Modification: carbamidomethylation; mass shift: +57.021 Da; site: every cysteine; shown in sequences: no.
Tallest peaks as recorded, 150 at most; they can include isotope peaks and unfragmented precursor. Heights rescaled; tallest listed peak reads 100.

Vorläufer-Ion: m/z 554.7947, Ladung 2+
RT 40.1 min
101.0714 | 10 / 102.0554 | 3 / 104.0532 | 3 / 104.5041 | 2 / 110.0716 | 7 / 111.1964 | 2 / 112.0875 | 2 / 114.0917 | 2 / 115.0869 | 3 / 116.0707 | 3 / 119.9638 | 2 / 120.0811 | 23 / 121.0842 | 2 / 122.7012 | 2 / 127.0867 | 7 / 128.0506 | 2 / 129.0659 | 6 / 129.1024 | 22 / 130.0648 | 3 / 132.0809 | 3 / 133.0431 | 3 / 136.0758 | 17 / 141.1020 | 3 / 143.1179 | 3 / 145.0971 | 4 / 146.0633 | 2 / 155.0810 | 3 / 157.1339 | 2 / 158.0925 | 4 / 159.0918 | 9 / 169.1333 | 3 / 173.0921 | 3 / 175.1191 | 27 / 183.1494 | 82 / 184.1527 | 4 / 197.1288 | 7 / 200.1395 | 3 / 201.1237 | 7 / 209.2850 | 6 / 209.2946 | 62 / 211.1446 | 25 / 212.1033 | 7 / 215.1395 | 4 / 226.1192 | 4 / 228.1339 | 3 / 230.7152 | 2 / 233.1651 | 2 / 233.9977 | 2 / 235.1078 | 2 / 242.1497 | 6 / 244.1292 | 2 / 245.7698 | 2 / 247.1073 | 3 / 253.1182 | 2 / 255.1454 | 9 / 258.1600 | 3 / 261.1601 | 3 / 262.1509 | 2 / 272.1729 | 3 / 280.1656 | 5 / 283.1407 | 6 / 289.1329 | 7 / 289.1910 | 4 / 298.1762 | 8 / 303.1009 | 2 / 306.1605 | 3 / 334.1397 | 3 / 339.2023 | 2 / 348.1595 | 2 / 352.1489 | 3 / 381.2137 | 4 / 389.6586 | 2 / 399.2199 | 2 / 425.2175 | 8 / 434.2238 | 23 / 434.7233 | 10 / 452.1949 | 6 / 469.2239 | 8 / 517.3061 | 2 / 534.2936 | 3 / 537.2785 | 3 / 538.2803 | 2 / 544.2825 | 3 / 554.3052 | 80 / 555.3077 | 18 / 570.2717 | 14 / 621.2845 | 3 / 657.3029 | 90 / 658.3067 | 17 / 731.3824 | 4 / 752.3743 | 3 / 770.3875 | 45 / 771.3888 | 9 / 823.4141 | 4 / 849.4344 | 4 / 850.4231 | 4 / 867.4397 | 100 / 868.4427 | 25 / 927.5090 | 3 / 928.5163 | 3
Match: GALPLSTYMR [high, 99%]
Modified residues: none; Monoisotopic mass: 1107.5747 Da; Precursor mass error: +0.2 ppm; Intensity explained: 59%; Bonds covered: 8 of 9; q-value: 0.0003; Order not shown by the fragments: G1-A2
Marked peaks: y7 = 867.4397 | y5 = 657.3029 | internal-LP-CO = 183.1494 | y6 = 770.3875 | y1 = 175.1191 | y7 13C = 868.4427 | internal-LP = 211.1446 | y7^2 = 434.2238 | imm(Y) = 136.0758 | y5 13C = 658.3067 | y4 = 570.2717 | a2 = 101.0714 | y7^2 13C = 434.7233 | y6 13C = 771.3888 | y7-H2O^2 = 425.2175 | y3 = 469.2239 | internal-PLS = 298.1762 | internal-LS = 201.1237 | y2-NH3 = 289.1329 | b3 = 242.1497 | b2 = 129.0659 | y3-NH3 = 452.1949 | internal-PLS-H2O = 280.1656 | y7-H2O = 849.4344 | y1-NH3 = 158.0925 | internal-LP-CO 13C = 184.1527 | internal-STY-H2O = 334.1397 | y2 = 306.1605 | imm(M) = 104.0532 | internal-STY = 352.1489 | y6-H2O = 752.3743 | b4 = 339.2023 | imm(R-NH3) = 112.0875

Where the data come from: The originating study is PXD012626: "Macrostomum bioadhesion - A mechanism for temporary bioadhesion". Taxon: Macrostomum lignano. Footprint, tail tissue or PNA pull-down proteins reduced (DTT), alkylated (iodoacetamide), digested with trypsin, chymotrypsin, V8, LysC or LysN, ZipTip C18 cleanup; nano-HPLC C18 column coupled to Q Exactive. Sample details: strain: DV1. enzyme=trypsin. Spectra from Q Exactive, fragmentation method HCD.